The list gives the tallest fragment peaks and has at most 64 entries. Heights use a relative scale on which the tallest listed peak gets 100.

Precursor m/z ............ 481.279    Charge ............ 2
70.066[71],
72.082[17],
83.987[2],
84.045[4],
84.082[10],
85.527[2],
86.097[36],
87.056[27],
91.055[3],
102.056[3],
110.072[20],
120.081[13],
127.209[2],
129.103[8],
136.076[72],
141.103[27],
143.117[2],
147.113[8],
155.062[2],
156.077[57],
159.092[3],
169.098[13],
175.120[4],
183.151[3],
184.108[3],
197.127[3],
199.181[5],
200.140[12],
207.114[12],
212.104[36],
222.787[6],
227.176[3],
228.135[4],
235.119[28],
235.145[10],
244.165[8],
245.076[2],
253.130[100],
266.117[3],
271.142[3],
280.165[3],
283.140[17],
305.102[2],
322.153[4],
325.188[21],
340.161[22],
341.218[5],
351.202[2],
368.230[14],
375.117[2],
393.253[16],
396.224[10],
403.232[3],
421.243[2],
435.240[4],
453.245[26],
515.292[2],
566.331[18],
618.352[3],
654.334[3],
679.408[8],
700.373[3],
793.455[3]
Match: APNLILSPH (99%)
Elemental formula: C44H72N12O12 | Share of listed intensity explained: 71% | Bond coverage: 7 of 8 | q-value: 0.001 | Organism: Sordaria macrospora | Residues the ladder does not order: A1-P2
Fragment ions: 70.066 -> immonium P, 86.097 -> immonium L/I, 87.056 -> immonium N, 110.072 -> immonium H, 141.103 -> a2, 156.077 -> y1, 169.098 -> b2, 184.108 -> int. PN-CO, 199.181 -> int. LI-CO, 200.140 -> int. NL-CO, 212.104 -> int. PN, 227.176 -> int. LI, 228.135 -> int. NL, 235.119 -> y2-H2O, 253.130 -> y2, 266.117 -> b3-NH3, 283.140 -> b3, 322.153 -> y3-H2O, 325.188 -> int. PNL, 340.161 -> y3, 341.218 -> int. NLI, 368.230 -> a4, 396.224 -> b4, 435.240 -> y4-H2O, 453.245 -> y4, 566.331 -> y5, 679.408 -> y6, 793.455 -> y7

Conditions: Organism: Sordaria macrospora. Sample conditions: genotype: wild type; medium: SWG medium. The digest was prepared with trypsin. The instrument was Q Exactive HF, and the fragmentation method was HCD.